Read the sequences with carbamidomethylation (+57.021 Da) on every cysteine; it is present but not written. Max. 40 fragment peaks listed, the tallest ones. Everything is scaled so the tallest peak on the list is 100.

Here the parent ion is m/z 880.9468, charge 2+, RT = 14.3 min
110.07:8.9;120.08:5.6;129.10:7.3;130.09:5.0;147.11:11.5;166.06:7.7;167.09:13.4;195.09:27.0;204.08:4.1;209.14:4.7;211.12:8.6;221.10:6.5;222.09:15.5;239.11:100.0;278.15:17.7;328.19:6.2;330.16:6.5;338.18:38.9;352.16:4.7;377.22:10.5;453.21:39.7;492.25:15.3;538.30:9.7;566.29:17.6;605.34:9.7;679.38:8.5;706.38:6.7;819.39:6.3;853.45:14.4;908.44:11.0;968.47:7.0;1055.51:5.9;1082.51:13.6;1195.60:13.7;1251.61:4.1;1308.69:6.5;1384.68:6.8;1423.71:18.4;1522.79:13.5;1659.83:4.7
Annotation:
- immonium H, 110.07
- immonium F, 120.08
- y1-H2O, 129.10
- y1-NH3, 130.09
- y1, 147.11
- a2, 211.12
- b2-H2O, 221.10
- b2, 239.11
- y2, 278.15
- internal VDI, 328.19
- internal TLD, 330.16
- b3, 338.18
- internal HVD, 352.16
- y3, 377.22
- b4, 453.21
- y4, 492.25
- a5, 538.30
- b5, 566.29
- y5, 605.34
- b6, 679.38
- y6, 706.38
- y7, 853.45
- b8, 908.44
- y8, 968.47
- b9, 1055.51
- y9, 1082.51
- y10, 1195.60
- y11, 1308.69
- b12, 1384.68
- y12, 1423.71
- y13, 1522.79
- y14, 1659.83
Peptide: THVDILNDFTLDVMK (prob. 0.99)
Calculated mass: 1759.8815 Da
Precursor error: -1.4 ppm
Share of listed intensity explained: 85%
Bond coverage: 14 of 14
Neutral mass: 1759.879 Da
Residues whose order the peaks leave open: none

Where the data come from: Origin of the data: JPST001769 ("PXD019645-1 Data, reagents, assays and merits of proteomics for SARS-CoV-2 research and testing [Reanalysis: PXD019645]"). Digestion of the proteins employed trypsin. Spectra were acquired on Orbitrap Fusion Lumos.